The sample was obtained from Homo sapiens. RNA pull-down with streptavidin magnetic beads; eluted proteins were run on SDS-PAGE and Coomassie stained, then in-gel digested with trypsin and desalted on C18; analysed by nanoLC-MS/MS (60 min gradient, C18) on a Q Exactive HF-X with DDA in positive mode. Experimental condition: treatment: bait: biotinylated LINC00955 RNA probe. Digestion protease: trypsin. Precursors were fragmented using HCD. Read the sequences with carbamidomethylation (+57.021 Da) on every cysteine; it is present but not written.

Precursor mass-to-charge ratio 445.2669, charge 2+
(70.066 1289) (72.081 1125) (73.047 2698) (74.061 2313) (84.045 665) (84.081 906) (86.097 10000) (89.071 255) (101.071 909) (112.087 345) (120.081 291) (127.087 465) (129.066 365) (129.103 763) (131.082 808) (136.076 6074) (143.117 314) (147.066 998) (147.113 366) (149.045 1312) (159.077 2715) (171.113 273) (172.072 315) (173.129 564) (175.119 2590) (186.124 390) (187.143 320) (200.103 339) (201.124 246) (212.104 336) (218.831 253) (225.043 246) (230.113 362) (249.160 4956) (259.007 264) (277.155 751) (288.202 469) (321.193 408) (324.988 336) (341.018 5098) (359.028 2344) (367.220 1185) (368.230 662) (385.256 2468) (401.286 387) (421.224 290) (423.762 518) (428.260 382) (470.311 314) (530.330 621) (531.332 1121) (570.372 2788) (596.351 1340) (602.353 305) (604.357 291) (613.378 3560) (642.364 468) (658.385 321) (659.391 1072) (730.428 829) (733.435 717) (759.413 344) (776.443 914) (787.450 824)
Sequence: LYGK[Carbamyl]PIR, 0.90
Calculated monoisotopic mass: 888.5181 Da
Error: +1.2 ppm
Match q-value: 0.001
Protein match: Splicing factor 3B subunit 4 (SF3B4, Q15427)
Position in protein: 79-85
Neutral mass: 888.519 Da
Fragment assignments: 70.066 -> imm(P); 86.097 -> imm(L/I); 112.087 -> imm(R-17); 136.076 -> imm(Y); 175.119 -> y1; 249.160 -> a2; 277.155 -> b2; 288.202 -> y2; 368.230 -> y3-17; 385.256 -> y3; 596.351 -> y5-17; 613.378 -> y5; 759.413 -> y6-17; 776.443 -> y6